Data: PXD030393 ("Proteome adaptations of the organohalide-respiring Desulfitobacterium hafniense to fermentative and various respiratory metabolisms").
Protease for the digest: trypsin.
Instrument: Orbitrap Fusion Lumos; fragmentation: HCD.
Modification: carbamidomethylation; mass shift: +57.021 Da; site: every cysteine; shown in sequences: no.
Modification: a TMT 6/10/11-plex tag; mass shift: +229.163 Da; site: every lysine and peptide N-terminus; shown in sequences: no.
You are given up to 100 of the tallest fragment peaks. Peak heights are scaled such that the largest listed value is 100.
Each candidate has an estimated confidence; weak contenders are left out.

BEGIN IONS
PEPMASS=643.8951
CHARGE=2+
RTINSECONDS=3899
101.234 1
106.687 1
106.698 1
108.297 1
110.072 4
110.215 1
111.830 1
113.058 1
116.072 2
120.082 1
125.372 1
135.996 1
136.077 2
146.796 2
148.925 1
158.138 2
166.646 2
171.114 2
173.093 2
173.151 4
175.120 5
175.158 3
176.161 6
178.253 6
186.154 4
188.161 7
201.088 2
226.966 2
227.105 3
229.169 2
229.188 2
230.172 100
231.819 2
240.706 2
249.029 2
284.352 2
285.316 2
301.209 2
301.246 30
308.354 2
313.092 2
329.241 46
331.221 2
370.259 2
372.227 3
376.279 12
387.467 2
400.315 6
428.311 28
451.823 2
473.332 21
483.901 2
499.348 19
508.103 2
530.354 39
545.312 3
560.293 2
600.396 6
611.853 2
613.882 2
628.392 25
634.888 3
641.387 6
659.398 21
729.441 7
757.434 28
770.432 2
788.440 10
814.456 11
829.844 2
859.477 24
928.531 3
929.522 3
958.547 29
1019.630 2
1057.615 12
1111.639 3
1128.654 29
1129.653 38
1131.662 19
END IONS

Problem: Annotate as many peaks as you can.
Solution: y1 +K = 376.279, y2 +P = 473.332, y3 +G = 530.354, y4 +E = 659.398, y5 +E = 788.440, y6 +A = 859.477, y7 +V = 958.547, b1 +V = 329.241, b2 +V = 428.311, b3 +A = 499.348, b4 +E = 628.392, b5 +E = 757.434, b6 +G = 814.456, y4-18 = 641.387, y5-18 = 770.432, a1 = 301.246, a2 = 400.315, a4 = 600.396, a5 = 729.441, p-18^2 = 634.888, internal VA = 171.114, internal AE-28 = 173.093, internal AE = 201.088, tag ion = 230.172

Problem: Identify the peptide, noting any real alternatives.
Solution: VVAEEGPK
Match confidence: 0.99

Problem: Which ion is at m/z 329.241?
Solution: That's b1 at m/z 329.241, in other words the first residue (V), charge 1+.

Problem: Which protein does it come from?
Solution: 3-demethylubiquinone-9 3-methyltransferase (Dhaf_1590, B8FPB4), residues 130 to 137.

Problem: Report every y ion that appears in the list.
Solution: y1, y2, y3, y4, y5, y6 and y7.

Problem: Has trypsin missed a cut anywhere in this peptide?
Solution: No, none.